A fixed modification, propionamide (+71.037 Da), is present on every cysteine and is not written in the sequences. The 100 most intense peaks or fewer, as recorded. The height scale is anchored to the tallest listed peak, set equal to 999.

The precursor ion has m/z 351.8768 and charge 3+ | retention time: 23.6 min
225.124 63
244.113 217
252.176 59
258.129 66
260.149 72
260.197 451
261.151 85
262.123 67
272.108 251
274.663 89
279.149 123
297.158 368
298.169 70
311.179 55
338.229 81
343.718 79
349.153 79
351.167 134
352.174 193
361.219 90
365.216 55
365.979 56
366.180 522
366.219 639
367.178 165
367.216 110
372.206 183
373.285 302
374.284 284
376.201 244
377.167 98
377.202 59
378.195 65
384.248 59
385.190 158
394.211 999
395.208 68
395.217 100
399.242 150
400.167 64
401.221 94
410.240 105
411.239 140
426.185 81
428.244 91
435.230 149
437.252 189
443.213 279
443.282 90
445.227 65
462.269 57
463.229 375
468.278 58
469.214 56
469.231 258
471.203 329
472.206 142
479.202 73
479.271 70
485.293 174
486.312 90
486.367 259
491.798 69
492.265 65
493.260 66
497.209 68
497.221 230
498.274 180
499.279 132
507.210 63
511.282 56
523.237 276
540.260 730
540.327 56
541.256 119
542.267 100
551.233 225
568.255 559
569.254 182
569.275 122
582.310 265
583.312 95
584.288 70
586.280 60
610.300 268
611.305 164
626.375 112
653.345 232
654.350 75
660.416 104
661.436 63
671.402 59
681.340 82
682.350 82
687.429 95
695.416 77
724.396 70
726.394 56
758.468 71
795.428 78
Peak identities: 260.20 y2+ | 373.29 y3+ | 486.37 y4+ | 660.42 y5+ | 443.28 y7++ | 297.16 b3+ | 394.21 b4+ | 568.26 b5+ | 681.34 b6+ | 279.15 b3-H2O+ | 376.20 b4-H2O+ | 551.23 b5-NH3+ | 540.26 a5+ | 653.35 a6+ | 385.19 PCI internal | 401.22 CII internal | 498.27 PCII internal | 377.20 b4-H2O+ isotope | 395.22 b4+ isotope | 569.25 b5+ isotope | 654.35 a6+ isotope
Ranking:
- (-18.01)-EGKPCIIIK (tentative)

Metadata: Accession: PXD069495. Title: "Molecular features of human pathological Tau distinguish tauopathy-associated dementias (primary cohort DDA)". Source species: Homo sapiens. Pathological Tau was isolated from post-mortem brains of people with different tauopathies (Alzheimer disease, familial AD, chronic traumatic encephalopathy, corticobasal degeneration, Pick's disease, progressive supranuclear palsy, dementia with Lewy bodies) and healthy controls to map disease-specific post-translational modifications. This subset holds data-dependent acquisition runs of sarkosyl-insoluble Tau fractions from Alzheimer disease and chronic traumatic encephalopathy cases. Conditions of this sample: material: cerebral cortex; clinical group: Alzheimer disease; extract: sarkosyl-insoluble fraction. Proteins were proteolysed with trypsin. MS/MS acquired on timsTOF Pro.